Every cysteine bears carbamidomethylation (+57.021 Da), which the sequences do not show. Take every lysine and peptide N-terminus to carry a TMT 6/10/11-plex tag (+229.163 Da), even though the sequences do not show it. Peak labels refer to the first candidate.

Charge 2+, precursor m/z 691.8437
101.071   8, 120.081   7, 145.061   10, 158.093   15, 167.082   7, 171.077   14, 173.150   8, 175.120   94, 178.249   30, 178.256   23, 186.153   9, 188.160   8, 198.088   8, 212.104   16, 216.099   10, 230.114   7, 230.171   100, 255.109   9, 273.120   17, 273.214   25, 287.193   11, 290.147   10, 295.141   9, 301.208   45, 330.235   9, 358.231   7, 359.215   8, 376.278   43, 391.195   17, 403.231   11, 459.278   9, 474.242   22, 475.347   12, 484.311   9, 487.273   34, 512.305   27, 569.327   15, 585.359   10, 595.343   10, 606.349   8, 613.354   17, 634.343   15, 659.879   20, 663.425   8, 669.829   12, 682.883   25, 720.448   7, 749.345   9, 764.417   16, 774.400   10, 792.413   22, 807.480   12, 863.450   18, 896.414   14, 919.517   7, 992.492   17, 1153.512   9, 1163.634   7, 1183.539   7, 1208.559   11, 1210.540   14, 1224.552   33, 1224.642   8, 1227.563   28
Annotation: 120.081 -> immonium F; 158.093 -> y1-17; 175.120 -> y1; 212.104 -> internal GTA-18; 230.114 -> internal GTA; 230.171 -> whole tag; 273.120 -> y2-17; 287.193 -> b1; 290.147 -> y2; 330.235 -> a2; 358.231 -> b2; 391.195 -> y3; 459.278 -> a3; 487.273 -> b3; 606.349 -> a4; 634.343 -> b4; 749.345 -> y7; 764.417 -> a6; 774.400 -> b6-18; 792.413 -> b6; 863.450 -> b7; 896.414 -> y8; 992.492 -> b8; 1208.559 -> b10
Candidates, best first:
  GAEFGTAETDR	confident, 99%
Molecular formula: C55[13C]4H92N15[15N]O22 | Precursor error: +3.7 ppm | Backbone bonds with an ion: 9 of 10 | Species: Desulfitobacterium hafniense | Precursor neutral mass: 1381.673 Da | Order taken from the database: G5-T6

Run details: The material is from Desulfitobacterium hafniense DCB-2. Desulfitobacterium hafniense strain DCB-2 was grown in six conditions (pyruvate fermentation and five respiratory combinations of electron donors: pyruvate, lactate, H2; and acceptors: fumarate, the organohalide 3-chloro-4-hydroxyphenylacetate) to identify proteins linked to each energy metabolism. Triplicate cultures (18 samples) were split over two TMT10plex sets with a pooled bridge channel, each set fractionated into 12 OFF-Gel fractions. The digest was prepared with trypsin. Fragmentation: HCD; instrument: Orbitrap Fusion Lumos.